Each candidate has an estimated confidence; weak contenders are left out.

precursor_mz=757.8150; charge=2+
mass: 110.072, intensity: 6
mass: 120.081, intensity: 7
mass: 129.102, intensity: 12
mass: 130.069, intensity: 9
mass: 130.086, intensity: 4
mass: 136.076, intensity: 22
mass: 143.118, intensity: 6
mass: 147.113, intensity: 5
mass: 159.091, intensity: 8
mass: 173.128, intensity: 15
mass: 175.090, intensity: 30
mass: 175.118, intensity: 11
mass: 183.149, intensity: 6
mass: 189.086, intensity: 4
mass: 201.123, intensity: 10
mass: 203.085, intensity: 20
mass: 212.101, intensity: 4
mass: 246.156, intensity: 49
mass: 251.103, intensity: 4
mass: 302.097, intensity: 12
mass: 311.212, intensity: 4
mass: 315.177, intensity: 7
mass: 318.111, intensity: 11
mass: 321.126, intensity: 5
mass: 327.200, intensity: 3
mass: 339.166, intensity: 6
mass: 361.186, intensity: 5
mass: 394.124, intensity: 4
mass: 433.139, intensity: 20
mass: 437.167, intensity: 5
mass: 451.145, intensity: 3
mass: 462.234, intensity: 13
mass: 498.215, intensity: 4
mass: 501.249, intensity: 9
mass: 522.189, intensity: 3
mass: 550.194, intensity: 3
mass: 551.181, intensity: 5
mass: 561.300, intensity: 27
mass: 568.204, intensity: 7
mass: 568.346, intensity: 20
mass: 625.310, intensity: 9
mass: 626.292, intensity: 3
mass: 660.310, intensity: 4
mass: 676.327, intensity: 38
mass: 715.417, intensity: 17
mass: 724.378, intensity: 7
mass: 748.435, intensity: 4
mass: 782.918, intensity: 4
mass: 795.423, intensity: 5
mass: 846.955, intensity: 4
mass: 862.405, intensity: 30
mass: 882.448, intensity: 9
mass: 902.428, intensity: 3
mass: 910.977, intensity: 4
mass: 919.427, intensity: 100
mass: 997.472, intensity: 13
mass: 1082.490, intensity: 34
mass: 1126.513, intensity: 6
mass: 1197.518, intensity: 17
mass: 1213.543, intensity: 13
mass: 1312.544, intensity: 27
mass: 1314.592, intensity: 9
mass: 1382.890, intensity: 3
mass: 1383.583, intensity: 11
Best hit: MADDYGWDVTDAR
Chance of being right: 99%
PTMs: none
Chemical formula: C64H91N17O24S
Theoretical neutral mass: 1513.6144 Da
Precursor mass error: +0.7 ppm
Intensity explained: 66%
Cleavages seen: 12 of 12
Protein match: Elongation factor 2 (EFT1, P32324)
Species: Saccharomyces cerevisiae
Cleavage: one end was not made by the enzyme
Residues the ladder does not order: none
Annotated peaks:
ion	m/z
imm Y	136.076
imm W	159.091
int VT-CO	173.128
a2	175.090
y1	175.118
int VT	201.123
b2	203.085
y2	246.156
int ADD	302.097
b3	318.111
y3	361.186
int DDY	394.124
b4	433.139
int DDYG	451.145
y4	462.234
y5	561.300
y6	676.327
y7	862.405
y8	919.427
y9	1082.490
y10	1197.518
y11	1312.544
y12	1383.583

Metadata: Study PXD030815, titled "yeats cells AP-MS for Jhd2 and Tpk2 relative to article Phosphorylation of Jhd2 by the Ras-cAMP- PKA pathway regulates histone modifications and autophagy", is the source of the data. Source organism: Saccharomyces cerevisiae. Recorded for this sample: material: affinity-purified protein complexes from cell lysate; medium: YPD rich medium; time: grown to OD600 1.0; extract: anti-FLAG or IgG bead affinity purification, on-bead trypsin digest. The peptides come from proteins digested with trypsin. Mass spectrometer: Q Exactive HF. Fragmentation method: HCD.